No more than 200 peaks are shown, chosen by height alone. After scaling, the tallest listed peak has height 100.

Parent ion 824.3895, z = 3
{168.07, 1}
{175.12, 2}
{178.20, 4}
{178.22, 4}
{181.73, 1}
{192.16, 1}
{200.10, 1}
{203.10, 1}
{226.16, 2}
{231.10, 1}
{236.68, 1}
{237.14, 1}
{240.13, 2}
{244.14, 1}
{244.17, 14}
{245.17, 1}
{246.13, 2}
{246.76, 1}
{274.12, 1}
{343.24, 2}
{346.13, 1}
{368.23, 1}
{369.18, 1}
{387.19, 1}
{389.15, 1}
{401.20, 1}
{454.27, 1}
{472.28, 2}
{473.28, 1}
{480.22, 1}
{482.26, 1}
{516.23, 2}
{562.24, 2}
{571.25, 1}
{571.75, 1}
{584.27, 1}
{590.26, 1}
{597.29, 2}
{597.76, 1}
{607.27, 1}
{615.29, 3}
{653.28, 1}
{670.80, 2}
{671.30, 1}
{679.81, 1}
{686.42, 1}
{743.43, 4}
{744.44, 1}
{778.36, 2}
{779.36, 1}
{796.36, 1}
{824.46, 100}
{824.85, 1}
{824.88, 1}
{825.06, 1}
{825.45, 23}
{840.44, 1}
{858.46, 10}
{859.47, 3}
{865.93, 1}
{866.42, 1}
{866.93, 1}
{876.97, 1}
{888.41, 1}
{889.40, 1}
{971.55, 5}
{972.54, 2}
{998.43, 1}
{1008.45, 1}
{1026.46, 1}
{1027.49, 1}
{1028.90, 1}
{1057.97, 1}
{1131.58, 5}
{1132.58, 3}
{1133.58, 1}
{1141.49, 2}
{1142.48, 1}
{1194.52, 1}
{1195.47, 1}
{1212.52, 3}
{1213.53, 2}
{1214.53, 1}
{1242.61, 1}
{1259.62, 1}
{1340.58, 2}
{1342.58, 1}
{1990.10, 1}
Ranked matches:
- EKKC[+57.0215]SYTEDAQC[+57.0215]IDGTIEVPK - confident
PTMs: carbamidomethylation on C4 and carbamidomethylation on C12
Chemical formula: C103H167N27O39S2
Calculated mass: 2470.1356 Da
Precursor mass error: +4.5 ppm
Share of listed intensity explained: 38%
Bond coverage: 12 of 20
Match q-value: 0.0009
Order not fixed by the main ion series: E1-Y6, T7-E8, T16-I17, P20-K21
Matched peaks: {"200.10": "AQ internal", "203.10": "TE-28 internal", "226.16": "y(2)-18", "231.10": "TE internal", "240.13": "b(2)-18", "244.17": "y(2)", "245.17": "y(2) isotope", "246.13": "C[+57.0215]I-28 internal", "274.12": "C[+57.0215]I internal", "343.24": "y(3)", "346.13": "TED internal", "368.23": "b(3)-18", "387.19": "IDGT internal", "389.15": "C[+57.0215]ID internal", "401.20": "GTIE internal", "454.27": "y(4)-18", "472.28": "y(4)", "473.28": "y(4) isotope", "562.24": "b(9)-18^2", "571.25": "b(9)^2", "571.75": "b(9)^2 isotope", "597.76": "b(10)-18^2", "615.29": "b(5)-18", "670.80": "b(11)^2", "671.30": "b(11)^2 isotope", "686.42": "y(6)", "743.43": "y(7)", "744.44": "y(7) isotope", "778.36": "b(6)-18", "779.36": "b(6)-18 isotope", "796.36": "b(6)", "840.44": "y(8)-18", "858.46": "y(8)", "859.47": "y(8) isotope", "971.55": "y(9)", "972.54": "y(9) isotope", "1008.45": "b(8)-18", "1026.46": "b(8)", "1131.58": "y(10)", "1132.58": "y(10) isotope", "1133.58": "y(10) 2nd isotope", "1141.49": "b(9)", "1194.52": "b(10)-18", "1212.52": "b(10)", "1213.53": "b(10) isotope", "1214.53": "b(10) 2nd isotope", "1242.61": "y(11)-17", "1259.62": "y(11)", "1340.58": "b(11)"}

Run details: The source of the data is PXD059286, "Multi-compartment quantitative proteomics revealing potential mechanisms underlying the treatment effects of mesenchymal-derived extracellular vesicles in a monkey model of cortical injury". Taxonomy: Macaca mulatta. Recorded for this sample: material: depleted plasma; health: cortical injury of primary motor cortex; time: 14 days after injury (before second infusion). Digestion of the proteins employed trypsin. Instrument and fragmentation method: Orbitrap Fusion Lumos, HCD.